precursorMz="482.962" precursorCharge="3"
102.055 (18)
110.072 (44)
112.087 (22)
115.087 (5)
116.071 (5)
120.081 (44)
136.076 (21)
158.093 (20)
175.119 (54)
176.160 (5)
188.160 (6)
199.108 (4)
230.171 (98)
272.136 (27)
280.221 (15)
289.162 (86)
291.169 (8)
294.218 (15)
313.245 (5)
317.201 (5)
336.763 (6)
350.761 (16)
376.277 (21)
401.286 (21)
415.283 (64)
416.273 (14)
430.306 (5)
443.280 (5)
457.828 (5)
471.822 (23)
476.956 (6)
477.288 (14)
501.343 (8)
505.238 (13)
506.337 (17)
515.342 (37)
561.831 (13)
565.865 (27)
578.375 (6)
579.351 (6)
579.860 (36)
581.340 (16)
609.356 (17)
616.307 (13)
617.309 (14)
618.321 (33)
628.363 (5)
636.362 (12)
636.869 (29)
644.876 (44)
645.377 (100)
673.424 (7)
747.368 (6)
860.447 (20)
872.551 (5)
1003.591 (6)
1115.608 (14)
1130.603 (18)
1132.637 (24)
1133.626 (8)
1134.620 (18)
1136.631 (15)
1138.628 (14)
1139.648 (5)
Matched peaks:
  175.119 y1 +R
  289.162 y2 +N
  505.238 y4 +SE
  618.321 y5 +L
  747.368 y6 +E
  860.447 y7 +L
  294.218 b1++ +[TMT6plex]-K[TMT6plex]
  350.761 b2++ +L
  415.283 b3++ +E
  471.822 b4++ +L
  515.342 b5++ +S
  579.860 b6++ +E
  158.093 y1-NH3
  272.136 y2-NH3
  506.337 b5-H2O++
  628.363 b7-NH3++
  476.956 prec-H2O+++
  477.288 prec-NH3+++
  102.055 immonium E
  112.087 immonium R-NH3
  230.171 intact tag
Leading candidate: [TMT6plex]-K[TMT6plex]LELSENR, 99%
Modified residues: a TMT 6/10/11-plex tag on the N-terminus and a TMT 6/10/11-plex tag on K1
Calculated mass: 1445.8608 Da
Matched intensity: 48%
Bonds covered: 7 of 7
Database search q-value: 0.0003

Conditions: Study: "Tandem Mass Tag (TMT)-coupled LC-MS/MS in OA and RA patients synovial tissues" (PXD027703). The sample material stems from Homo sapiens. Synovial tissue lysed in SDT buffer (SDS, Tris, DTT), trypsin digestion, TMT labelling, high pH reversed-phase fractionation into fractions, LC-MS/MS on Q Exactive. The sample: run type: fraction series; material: synovial tissue; mixed groups: rheumatoid arthritis pools and osteoarthritis pools; extract: high pH reversed-phase peptide fraction. The proteins underwent trypsin digestion. Tandem mass spectra were obtained on Q Exactive by means of HCD fragmentation.